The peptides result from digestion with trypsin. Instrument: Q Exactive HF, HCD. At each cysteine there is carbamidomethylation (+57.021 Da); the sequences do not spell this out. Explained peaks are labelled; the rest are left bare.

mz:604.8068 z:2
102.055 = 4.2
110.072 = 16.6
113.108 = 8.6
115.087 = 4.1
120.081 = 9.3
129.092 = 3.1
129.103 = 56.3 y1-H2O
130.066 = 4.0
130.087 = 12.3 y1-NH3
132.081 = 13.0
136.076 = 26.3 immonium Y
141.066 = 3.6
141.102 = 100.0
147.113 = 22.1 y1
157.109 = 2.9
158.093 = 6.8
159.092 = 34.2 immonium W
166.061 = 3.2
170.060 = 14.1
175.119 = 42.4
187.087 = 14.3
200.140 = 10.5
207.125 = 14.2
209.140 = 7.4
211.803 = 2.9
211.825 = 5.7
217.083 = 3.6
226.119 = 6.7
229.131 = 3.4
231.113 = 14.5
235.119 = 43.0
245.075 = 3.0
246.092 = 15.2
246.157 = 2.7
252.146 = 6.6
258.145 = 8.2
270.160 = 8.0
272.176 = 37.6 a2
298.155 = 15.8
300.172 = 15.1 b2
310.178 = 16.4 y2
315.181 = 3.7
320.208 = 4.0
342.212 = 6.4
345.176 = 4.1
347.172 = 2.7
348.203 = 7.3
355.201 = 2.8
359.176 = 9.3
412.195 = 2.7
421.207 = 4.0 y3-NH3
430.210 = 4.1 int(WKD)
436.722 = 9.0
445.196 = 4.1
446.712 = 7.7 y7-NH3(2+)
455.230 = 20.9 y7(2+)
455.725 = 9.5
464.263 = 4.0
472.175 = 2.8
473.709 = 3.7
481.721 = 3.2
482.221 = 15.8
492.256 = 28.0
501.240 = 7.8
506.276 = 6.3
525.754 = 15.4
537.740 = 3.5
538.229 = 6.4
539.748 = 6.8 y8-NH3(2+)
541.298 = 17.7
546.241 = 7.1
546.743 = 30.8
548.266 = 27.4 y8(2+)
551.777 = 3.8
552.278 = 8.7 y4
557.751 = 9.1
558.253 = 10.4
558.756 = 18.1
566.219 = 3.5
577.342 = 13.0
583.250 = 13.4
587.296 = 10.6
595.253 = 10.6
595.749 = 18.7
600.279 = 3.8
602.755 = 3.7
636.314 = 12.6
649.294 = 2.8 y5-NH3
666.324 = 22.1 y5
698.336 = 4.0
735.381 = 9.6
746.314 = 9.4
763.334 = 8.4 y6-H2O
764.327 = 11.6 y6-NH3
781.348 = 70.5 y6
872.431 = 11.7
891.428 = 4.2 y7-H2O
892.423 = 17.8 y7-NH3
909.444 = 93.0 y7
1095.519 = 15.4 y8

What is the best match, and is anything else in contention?
IWKDNNQYK
Est. probability: 0.99